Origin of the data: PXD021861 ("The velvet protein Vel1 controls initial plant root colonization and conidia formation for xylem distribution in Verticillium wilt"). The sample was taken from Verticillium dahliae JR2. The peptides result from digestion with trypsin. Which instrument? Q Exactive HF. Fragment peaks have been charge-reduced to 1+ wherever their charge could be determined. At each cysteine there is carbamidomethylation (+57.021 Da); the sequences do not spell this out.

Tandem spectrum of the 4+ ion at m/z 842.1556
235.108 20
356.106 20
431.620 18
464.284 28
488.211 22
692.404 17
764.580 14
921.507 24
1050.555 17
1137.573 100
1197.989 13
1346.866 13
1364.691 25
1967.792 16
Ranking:
#1 AYSLDSSFLSAIEEDPFENLSETQDLFVAK	uncertain
Precursor neutral mass: 3364.593 Da
Interpreted peaks:
y10: 1137.573
y4: 464.284
y12: 1364.691
y8: 921.507
int PFEN: 488.211
b2: 235.108
y6: 692.404
y9: 1050.555